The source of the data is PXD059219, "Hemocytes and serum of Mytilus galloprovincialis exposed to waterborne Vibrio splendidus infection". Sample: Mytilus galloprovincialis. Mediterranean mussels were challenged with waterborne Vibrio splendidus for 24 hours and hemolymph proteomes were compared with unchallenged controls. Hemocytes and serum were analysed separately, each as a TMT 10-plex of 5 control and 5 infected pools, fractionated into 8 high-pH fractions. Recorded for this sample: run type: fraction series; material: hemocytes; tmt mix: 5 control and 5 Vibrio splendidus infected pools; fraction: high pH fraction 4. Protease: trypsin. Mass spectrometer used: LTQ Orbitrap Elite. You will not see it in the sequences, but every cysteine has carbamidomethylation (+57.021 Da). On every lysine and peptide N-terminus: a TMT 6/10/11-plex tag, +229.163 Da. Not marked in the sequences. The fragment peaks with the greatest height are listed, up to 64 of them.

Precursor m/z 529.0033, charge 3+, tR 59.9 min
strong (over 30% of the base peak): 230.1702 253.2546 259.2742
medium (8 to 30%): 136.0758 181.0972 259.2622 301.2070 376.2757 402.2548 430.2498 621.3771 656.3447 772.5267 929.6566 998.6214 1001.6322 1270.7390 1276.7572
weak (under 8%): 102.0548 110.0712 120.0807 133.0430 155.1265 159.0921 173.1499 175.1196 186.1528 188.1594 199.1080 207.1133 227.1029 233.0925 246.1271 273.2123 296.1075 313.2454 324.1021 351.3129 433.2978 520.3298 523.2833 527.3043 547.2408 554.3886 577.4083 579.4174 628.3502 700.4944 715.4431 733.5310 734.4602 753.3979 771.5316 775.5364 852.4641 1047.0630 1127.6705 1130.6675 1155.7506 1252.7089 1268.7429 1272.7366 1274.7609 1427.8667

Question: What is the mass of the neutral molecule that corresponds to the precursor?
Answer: That works out to 1583.988 Da: (m/z − 1.00728) × 3.

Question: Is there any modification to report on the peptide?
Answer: No reportable modification.

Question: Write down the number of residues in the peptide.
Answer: The peptide is 8 residues long.

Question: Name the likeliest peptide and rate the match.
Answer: AEPEPVKK
Reliability: very strong
Runners-up: none close

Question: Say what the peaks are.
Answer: 102.0548 = imm(E), 230.1702 = intact tag, 273.2123 = a_1, 301.2070 = b_1, 376.2757 = y_1, 402.2548 = a_2, 430.2498 = b_2, 527.3043 = b_3, 628.3502 = a_4, 656.3447 = b_4, 733.5310 = y_2, 753.3979 = b_5, 852.4641 = b_6, 929.6566 = y_4, 1155.7506 = y_6

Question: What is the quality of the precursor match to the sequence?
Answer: Error +1.6 ppm vs. calculated m/z 529.0025.

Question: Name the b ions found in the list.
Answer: b1, b2, b3, b4, b5 and b6.

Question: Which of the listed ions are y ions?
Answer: y1, y2, y4 and y6.